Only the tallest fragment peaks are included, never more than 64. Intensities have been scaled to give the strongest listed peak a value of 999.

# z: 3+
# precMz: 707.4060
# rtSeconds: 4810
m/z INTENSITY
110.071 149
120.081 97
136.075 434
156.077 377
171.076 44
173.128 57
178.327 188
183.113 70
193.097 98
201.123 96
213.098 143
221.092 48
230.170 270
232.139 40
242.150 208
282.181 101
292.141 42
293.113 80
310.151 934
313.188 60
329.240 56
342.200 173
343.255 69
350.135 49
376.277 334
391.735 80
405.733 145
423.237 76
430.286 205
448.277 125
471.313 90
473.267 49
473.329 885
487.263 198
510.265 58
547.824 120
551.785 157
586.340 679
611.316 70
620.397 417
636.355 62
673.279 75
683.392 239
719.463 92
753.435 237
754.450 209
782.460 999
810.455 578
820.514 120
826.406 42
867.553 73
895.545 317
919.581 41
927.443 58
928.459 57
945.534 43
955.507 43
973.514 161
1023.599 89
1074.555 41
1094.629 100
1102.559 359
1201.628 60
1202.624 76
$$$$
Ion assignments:
ion	m/z
y1 +K(tmt)	376.277
y2 +P	473.329
y3 +F	620.397
y4 +V	719.463
y5 +T	820.514
y6 +V	919.581
b1 +(tmt)-V	329.240
b2 +T	430.286
b5 +PPE	753.435
b6 +G	810.455
b7 +Y	973.514
b8 +E	1102.559
b9 +V	1201.628
b7-H2O	955.507
internal EGY	350.135
internal PPEGYE	673.279
immonium F	120.081
immonium Y	136.075
whole tag	230.170
b9 isotope	1202.624
Ranking: {"(tmt)-VTPPEGYEVVTVFPK(tmt)": "firm"}
Modified residues: a TMT 6/10/11-plex tag on the N-terminus and a TMT 6/10/11-plex tag on K15
Formula: C95[13C]8H160N18[15N]2O27
Monoisotopic mass: 2119.1971 Da
Precursor error: -0.4 ppm
Share of listed intensity explained: 39%
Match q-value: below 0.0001
Taxon: Homo sapiens
Probably co-isolated: (tmt)-IQDPVLQAVTSQTSLPGH/3 at m/z 707.39, with y1 156.077, y2 213.098, y3 310.151, y4 423.237, b2 471.313, y5 510.265, b3 586.340, y6 611.316, b4 683.392, b5 782.460, y8 826.406, b6 895.545, b7 1023.599

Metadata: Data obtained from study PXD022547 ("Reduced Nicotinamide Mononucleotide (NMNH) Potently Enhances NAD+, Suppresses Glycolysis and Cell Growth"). Origin (species): Homo sapiens. Sample conditions: material: cultured cells. The proteins had been digested by trypsin. Mass spectrometer Orbitrap Fusion Lumos, fragmentation HCD.